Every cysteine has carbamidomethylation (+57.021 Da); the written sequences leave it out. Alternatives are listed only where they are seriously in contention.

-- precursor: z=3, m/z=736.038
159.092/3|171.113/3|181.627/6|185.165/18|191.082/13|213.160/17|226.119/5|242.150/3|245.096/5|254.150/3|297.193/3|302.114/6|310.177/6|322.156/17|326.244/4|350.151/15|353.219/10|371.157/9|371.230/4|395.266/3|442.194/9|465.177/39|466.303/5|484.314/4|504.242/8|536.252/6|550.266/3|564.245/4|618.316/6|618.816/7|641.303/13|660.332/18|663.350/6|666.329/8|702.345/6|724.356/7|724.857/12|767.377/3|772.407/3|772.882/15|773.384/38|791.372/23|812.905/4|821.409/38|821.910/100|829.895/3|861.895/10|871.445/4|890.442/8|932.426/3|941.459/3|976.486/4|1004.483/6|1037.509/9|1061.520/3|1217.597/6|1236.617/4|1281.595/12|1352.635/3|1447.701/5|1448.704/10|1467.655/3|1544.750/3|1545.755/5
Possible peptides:
1) VIISAPSADAPM[Oxidation]FVMGVNQDK (confidence 99%)
Molecular formula: C96H156N24O31S2 | Explained intensity: 31% | Bond coverage: 11 of 20 | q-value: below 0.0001 | Observed mass: 2205.092 Da | Order taken from the database: V1-I2, S4-A5, P6-A8, P11-M12, G16-V17, N18-K21
Peaks accounted for:
159.092/3 [n/a]|171.113/3 [n/a]|181.627/6 [n/a]|185.165/18 [a(2)]|191.082/13 [n/a]|213.160/17 [b(2)]|226.119/5 [n/a]|242.150/3 [n/a]|245.096/5 [n/a]|254.150/3 [n/a]|297.193/3 [n/a]|302.114/6 [n/a]|310.177/6 [n/a]|322.156/17 [y(6)-17^2]|326.244/4 [b(3)]|350.151/15 [n/a]|353.219/10 [n/a]|371.157/9 [int(PSAD)]|371.230/4 [n/a]|395.266/3 [b(4)-18]|442.194/9 [int(PSADA)]|465.177/39 [n/a]|466.303/5 [b(5)-18]|484.314/4 [b(5)]|504.242/8 [y(4)]|536.252/6 [n/a]|550.266/3 [n/a]|564.245/4 [n/a]|618.316/6 [n/a]|618.816/7 [n/a]|641.303/13 [y(11)^2]|660.332/18 [y(6)]|663.350/6 [n/a]|666.329/8 [n/a]|702.345/6 [n/a]|724.356/7 [n/a]|724.857/12 [n/a]|767.377/3 [n/a]|772.407/3 [n/a]|772.882/15 [n/a]|773.384/38 [n/a]|791.372/23 [y(7)]|812.905/4 [n/a]|821.409/38 [n/a]|821.910/100 [n/a]|829.895/3 [y(16)-64^2]|861.895/10 [y(16)^2]|871.445/4 [n/a]|890.442/8 [y(8)]|932.426/3 [n/a]|941.459/3 [n/a]|976.486/4 [n/a]|1004.483/6 [n/a]|1037.509/9 [y(9)]|1061.520/3 [n/a]|1217.597/6 [y(11)-64]|1236.617/4 [n/a]|1281.595/12 [y(11)]|1352.635/3 [y(12)]|1447.701/5 [n/a]|1448.704/10 [n/a]|1467.655/3 [y(13)]|1544.750/3 [n/a]|1545.755/5 [n/a]

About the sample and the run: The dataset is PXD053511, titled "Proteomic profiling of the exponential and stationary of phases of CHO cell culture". The sample was sourced from Cricetulus griseus. Sample details: strain: CHO-K1GS (non-antibody producing); material: cell pellet; medium: CD FortiCHO with 4 mM L-glutamine; treatment: cycloheximide before harvest; dose: 100 µg/ml for 5 min; time: 96 h (exponential phase). Protein cleavage by trypsin. MS/MS on Orbitrap Eclipse, fragmentation by HCD.